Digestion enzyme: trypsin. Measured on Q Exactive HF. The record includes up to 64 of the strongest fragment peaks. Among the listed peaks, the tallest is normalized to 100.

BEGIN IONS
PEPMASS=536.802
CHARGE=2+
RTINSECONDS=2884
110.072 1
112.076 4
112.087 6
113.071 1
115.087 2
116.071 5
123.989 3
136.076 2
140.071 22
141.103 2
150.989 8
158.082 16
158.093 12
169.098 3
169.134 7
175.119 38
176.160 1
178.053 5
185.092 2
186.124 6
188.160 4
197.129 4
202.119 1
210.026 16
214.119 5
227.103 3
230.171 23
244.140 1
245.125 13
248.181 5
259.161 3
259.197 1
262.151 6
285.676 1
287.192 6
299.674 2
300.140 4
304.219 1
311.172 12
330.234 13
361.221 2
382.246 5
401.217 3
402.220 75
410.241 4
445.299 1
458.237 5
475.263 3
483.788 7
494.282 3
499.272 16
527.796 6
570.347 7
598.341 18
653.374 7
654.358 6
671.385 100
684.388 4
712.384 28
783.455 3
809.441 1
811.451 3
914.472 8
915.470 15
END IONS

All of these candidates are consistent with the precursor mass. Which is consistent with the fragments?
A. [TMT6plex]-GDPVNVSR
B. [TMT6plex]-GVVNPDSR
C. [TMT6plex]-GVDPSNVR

(A)
The b and y ions that match come to 11 for A, 4 for B and 4 for C.

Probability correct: 99%
Fragment ions: 112.087 Imm-R-NH3 | 158.093 y1-NH3 | 169.134 int. PV-CO | 175.119 y1 | 186.124 int. VN-CO | 197.129 int. PV | 214.119 int. VN | 230.171 tag ion | 244.140 y2-H2O | 245.125 y2-NH3 | 259.197 a1 | 262.151 y2 | 287.192 b1 | 311.172 int. PVN | 361.221 y3 | 402.220 b2 | 410.241 int. PVNV | 458.237 y4-NH3 | 475.263 y4 | 499.272 b3 | 527.796 precursor-H2O++ | 570.347 a4 | 598.341 b4 | 653.374 y6-H2O | 654.358 y6-NH3 | 671.385 y6 | 684.388 a5 | 712.384 b5 | 783.455 a6 | 811.451 b6